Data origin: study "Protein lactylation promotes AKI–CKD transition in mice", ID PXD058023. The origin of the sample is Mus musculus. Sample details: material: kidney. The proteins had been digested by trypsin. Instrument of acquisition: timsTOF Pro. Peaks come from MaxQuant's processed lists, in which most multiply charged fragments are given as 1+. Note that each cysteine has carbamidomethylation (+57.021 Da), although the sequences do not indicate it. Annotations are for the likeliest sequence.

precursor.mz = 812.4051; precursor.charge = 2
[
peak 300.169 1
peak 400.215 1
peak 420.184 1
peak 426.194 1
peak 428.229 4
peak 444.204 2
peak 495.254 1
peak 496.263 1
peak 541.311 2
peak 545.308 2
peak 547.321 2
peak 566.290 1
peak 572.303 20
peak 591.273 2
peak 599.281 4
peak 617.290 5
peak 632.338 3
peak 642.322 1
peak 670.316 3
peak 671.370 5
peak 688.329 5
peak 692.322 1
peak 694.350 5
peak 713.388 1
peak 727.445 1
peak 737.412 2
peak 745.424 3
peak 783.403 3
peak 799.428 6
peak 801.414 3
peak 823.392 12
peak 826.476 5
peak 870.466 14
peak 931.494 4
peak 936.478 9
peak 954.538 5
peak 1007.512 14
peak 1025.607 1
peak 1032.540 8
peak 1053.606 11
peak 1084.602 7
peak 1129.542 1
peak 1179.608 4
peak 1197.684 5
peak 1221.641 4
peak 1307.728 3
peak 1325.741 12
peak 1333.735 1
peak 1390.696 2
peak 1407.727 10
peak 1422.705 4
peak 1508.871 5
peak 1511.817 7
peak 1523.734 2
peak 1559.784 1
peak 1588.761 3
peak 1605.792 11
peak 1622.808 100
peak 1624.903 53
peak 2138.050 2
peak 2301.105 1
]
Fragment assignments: 495.254 -> y4 | 566.290 -> y5 | 599.281 -> b4-H2O | 617.290 -> b4 | 670.316 -> b5-H2O | 688.329 -> b5 | 694.350 -> y6 | 783.403 -> b6-H2O | 801.414 -> b6 | 823.392 -> y7 | 936.478 -> y8 | 1007.512 -> y9 | 1129.542 -> b9 | 1221.641 -> y10 | 1390.696 -> y11-NH3 | 1407.727 -> y11
Top candidate: ESWK(hib)AIEQANFSK
Match probability: 90%
Close rivals: none
Chemical formula: C73H110N18O24; Precursor error: +1.0 ppm; Intensity explained: 20%; Precursor neutral mass: 1622.796 Da